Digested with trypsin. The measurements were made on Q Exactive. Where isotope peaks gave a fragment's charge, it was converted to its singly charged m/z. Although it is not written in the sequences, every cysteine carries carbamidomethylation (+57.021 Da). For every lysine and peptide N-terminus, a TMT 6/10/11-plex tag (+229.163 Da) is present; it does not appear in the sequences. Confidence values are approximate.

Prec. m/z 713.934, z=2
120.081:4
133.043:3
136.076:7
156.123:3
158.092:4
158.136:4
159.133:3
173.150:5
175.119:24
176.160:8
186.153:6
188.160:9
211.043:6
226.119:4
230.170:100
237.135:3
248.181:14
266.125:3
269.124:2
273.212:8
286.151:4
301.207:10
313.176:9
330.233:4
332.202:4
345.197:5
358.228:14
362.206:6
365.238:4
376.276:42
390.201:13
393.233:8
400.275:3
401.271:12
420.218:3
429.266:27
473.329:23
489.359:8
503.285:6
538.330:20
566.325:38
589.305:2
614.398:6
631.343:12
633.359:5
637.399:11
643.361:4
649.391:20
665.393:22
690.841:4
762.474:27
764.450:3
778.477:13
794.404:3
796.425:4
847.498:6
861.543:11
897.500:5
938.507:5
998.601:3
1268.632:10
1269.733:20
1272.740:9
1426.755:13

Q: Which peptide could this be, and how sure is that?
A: AGAHVLCIK, probability 99%

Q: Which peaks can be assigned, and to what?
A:
133.043  imm(C(cam))
230.170  tag ion
266.125  internal GAH
273.212  a1
301.207  b1
330.233  a2
358.228  b2
376.276  y1
401.271  a3
429.266  b3
489.359  y2
538.330  a4
566.325  b4
637.399  a5
649.391  y3
665.393  b5
762.474  y4
778.477  b6
861.543  y5
938.507  b7
998.601  y6

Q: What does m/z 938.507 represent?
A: The peak at m/z 938.507 is the ion b7, which here means the first 7 residues (AGAHVLC), charge 1+.